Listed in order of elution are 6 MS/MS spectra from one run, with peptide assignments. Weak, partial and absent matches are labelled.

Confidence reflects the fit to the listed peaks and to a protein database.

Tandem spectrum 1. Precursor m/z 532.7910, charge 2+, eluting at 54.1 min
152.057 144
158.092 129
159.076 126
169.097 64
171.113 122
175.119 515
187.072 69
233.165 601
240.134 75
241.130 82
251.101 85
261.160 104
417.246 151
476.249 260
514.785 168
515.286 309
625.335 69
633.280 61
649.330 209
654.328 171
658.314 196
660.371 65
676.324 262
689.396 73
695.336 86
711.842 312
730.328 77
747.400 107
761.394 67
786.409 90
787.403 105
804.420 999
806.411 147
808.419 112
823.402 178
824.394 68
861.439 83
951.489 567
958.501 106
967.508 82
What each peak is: y7 at 804.420; a2 at 233.165; y8 at 951.489; y8^2 at 476.249; y6 at 747.400; b2 at 261.160; b7-NH3 at 786.409; y5 at 660.371
Best match: IFGSERLDK (confidence 85%)
Backbone bonds with an ion: 4 of 8 | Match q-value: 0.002 | Protein match: Protein translocase subunit SecA 1 (secA1, Q5LWK0) | Residues: 592-600 | Precursor neutral mass: 1063.567 Da | Residues the ladder does not order: E5-K9

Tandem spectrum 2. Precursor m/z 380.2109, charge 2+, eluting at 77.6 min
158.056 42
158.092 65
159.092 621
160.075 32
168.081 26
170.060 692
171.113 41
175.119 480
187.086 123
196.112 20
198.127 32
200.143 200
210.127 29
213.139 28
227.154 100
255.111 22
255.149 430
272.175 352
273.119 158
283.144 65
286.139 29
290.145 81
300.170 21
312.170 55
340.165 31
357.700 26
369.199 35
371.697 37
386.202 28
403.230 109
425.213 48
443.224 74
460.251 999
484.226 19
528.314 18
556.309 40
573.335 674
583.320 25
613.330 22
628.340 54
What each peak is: no assignments
Best match: unknown
Precursor neutral mass: 758.407 Da

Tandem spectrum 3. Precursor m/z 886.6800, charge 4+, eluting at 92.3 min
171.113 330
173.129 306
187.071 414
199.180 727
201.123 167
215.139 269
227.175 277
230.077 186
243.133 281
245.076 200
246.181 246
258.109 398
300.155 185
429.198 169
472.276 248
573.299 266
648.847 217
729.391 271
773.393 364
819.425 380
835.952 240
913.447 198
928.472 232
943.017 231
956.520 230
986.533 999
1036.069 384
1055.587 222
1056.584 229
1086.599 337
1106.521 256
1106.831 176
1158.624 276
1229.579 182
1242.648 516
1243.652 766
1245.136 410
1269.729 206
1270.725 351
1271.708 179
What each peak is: no assignments
Best match: none found
Precursor neutral mass: 3542.691 Da

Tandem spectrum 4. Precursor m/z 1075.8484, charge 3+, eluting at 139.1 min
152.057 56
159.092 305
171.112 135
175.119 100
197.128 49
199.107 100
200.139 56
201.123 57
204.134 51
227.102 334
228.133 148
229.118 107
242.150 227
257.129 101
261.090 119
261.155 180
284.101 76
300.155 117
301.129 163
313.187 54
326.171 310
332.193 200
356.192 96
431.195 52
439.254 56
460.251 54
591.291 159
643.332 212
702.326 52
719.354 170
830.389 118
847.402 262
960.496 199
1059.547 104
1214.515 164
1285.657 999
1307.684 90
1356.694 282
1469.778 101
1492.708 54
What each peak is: no assignments
Best match: no peptide assigned
Precursor neutral mass: 3224.523 Da
A peptide near this m/z would explain some peaks: AVMETGEFDYAWNLQLAPEVIQQMQAGGK, charge 3, m/z 1075.52; its peaks: b2 at 171.112; y2 at 204.134; y3 at 261.155; y4 at 332.193; b4 at 431.195; y5 at 460.251; y6 at 591.291; y7 at 719.354; y9 at 960.496; y12 at 1285.657; y13 at 1356.694; y14 at 1469.778

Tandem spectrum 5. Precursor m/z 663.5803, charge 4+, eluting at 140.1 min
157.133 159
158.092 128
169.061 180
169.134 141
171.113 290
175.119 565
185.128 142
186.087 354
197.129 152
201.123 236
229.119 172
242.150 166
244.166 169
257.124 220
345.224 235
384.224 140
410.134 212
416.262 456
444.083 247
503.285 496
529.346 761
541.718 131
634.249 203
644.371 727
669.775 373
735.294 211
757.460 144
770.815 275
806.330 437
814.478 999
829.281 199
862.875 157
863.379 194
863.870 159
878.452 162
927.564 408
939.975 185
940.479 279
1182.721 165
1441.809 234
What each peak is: no assignments
Best match: unidentified
Precursor neutral mass: 2650.292 Da

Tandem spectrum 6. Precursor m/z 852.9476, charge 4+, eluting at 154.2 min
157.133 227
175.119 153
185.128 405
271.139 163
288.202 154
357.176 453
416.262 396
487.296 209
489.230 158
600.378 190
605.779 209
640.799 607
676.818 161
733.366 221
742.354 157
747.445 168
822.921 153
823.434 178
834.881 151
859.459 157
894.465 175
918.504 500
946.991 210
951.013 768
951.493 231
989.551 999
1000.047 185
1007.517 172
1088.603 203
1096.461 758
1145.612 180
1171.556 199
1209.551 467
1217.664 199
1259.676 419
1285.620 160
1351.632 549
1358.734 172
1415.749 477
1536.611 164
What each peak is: no assignments
Best match: no confident match
Precursor neutral mass: 3407.761 Da

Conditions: Organisms in this study: Alteromonas macleodii and Ruegeria pomeroyi DSS-3. Proteins were cut into peptides with trypsin. Acquisition instrument: Orbitrap Fusion.